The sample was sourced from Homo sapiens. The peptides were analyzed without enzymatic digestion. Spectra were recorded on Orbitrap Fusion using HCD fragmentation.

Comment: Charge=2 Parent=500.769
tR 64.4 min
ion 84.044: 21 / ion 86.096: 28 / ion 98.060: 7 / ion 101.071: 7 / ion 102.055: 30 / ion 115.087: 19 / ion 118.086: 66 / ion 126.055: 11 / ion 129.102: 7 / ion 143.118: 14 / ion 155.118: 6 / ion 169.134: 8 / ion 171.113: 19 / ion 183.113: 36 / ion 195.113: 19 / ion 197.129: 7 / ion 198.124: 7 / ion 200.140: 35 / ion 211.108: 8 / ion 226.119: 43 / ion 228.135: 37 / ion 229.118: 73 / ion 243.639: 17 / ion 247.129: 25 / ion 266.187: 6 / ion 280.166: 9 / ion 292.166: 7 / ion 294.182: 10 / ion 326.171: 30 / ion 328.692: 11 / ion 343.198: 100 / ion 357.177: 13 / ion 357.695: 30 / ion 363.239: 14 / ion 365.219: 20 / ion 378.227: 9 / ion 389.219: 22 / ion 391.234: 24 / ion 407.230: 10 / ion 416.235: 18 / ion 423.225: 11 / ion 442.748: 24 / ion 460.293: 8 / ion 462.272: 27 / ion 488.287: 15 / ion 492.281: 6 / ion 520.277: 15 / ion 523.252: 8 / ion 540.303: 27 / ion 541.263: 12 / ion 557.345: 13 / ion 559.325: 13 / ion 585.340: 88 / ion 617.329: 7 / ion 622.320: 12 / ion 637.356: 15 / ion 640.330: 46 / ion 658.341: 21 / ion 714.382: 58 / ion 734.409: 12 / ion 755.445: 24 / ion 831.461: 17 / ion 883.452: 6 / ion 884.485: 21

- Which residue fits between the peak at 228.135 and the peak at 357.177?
  Gap 129.042: glutamate (E), residue mass 129.043.

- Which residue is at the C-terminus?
  The residue is valine (V).

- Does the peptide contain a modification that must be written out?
  No, none to report.

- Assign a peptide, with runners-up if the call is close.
  NLETTVPQV, 99%

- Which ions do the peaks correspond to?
  343.198 → y3
229.118 → y2-NH3
118.086 → y1
640.330 → b6-H2O
228.135 → b2
200.140 → a2
326.171 → y3-NH3
102.055 → E immonium
86.096 → L/I immonium
84.044 → E-H2O immonium
658.341 → b6
357.177 → b3
541.263 → b5-H2O
211.108 → b2-NH3
101.071 → Q immonium
883.452 → b8
Looks chimeric with: VAPPPPPVEV, charge 2, m/z 501.29; its peaks: b2 171.113, y2 247.129, b4 365.219, b5 462.272, y5 540.303, b6 559.325, y6 637.356, y7 734.409, b8 755.445, y8 831.461, b9 884.485